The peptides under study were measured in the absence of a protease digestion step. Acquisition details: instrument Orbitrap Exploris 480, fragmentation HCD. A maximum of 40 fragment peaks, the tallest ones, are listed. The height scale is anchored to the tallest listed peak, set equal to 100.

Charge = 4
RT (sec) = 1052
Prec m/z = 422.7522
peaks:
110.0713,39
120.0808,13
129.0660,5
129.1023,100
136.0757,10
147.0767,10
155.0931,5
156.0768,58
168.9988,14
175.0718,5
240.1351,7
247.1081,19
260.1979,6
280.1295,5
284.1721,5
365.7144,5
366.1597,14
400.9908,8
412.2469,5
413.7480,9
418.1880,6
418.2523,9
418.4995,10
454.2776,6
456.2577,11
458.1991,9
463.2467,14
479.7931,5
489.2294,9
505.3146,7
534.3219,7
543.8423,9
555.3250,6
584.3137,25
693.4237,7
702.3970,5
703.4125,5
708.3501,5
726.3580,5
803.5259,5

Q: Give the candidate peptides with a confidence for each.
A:
1. SSKDAIKKKFTGIKH - very strong, 99%

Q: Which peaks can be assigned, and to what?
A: imm. H (110.0713), imm. F (120.0808), a2 (147.0767), y1 (156.0768), b2 (175.0718), y2 (284.1721), b7(2+) (365.7144), y14(4+) (400.9908), b11(3+) (412.2469), b4 (418.1880), precursor-H2O(4+) (418.2523), precursor-NH3(4+) (418.4995), y4 (454.2776), y8(2+) (479.7931), b5 (489.2294), y13(3+) (505.3146), y14(3+) (534.3219), y9(2+) (543.8423), y5 (555.3250), b6-H2O (584.3137), y12(2+) (693.4237), y6 (702.3970)